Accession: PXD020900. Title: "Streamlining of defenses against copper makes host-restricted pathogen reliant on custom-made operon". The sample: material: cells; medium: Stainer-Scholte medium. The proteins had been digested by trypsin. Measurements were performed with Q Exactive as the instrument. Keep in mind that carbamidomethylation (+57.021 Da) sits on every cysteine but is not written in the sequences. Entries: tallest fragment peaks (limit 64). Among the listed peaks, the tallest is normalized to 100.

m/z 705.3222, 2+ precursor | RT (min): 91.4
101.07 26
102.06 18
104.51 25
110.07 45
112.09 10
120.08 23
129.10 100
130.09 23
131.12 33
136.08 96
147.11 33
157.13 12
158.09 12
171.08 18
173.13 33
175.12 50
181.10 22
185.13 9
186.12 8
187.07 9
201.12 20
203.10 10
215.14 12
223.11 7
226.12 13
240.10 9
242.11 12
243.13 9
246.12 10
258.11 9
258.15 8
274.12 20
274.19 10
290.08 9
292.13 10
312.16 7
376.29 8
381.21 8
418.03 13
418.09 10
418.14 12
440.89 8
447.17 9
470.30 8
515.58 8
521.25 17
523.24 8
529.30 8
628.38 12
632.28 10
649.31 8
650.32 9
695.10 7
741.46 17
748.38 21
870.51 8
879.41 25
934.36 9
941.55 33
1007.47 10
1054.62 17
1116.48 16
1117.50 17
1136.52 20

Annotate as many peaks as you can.
ion	m/z
immonium Q	101.07
immonium E	102.06
immonium R-NH3	112.09
y1-NH3	158.09
y1	175.12
a2	246.12
b2	274.12
y5	521.25
y6-NH3	632.28
y6	649.31
y7	748.38
y8	879.41
y9	1007.47
y10	1136.52

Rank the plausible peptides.
* LCEQMVQGGTMR (prob. 99%)

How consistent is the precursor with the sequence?
Expected m/z 705.3203; deviation +2.6 ppm.